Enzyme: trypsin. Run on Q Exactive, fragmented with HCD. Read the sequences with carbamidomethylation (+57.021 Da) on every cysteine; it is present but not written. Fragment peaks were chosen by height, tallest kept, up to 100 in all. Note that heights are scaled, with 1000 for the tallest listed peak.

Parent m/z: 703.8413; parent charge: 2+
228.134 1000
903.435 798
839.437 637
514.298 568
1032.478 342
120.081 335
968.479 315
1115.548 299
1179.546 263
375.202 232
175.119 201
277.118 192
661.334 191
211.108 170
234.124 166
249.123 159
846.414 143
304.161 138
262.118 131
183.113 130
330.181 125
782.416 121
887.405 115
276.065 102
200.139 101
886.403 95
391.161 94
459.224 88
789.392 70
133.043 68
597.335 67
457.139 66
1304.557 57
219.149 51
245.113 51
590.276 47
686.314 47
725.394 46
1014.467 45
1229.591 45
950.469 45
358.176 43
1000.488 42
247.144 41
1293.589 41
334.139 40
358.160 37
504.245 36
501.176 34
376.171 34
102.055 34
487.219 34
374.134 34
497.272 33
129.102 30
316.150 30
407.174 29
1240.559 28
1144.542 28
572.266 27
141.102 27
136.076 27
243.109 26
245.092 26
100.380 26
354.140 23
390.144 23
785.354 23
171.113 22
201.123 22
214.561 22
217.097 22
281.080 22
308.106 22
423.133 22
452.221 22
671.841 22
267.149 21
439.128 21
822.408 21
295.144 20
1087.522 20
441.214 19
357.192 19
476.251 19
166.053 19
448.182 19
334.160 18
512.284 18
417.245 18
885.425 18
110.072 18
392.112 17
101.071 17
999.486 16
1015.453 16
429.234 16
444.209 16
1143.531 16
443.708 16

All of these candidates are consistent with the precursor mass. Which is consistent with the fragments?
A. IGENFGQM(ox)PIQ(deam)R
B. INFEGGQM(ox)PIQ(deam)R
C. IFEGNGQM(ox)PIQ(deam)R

B
b and y ions matched to peaks: 9 for A, 16 for B and 8 for C.

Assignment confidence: very high
Ion assignments:
mz,ion
101.071,imm Q
102.055,imm E
120.081,imm F
175.119,y1
200.139,a2
211.108,b2-NH3
228.134,b2
234.124,NF-CO internal
243.109,GGQ internal
249.123,FE-CO internal
262.118,NF internal
277.118,FE internal
304.161,y2
334.139,FEG internal
357.192,b3-H2O
358.176,b3-NH3
375.202,b3
390.144,GGQM(ox) internal
391.161,NFE internal
417.245,y3
443.708,y8-NH3++
444.209,y8-NH3++ isotope
448.182,NFEG internal
452.221,y8++
476.251,a4
487.219,b4-NH3
497.272,y4-NH3
504.245,b4
514.298,y4
590.276,y10++
597.335,y5-CH4SO
661.334,y5
671.841,precursor-CH4SO++
725.394,y6-CH4SO
782.416,y7-CH4SO
789.392,y6
839.437,y8-CH4SO
846.414,y7
886.403,y8-NH3
903.435,y8
968.479,y9-CH4SO
1014.467,y9-H2O
1015.453,y9-NH3
1032.478,y9
1115.548,y10-CH4SO
1179.546,y10
1229.591,y11-CH4SO
1293.589,y11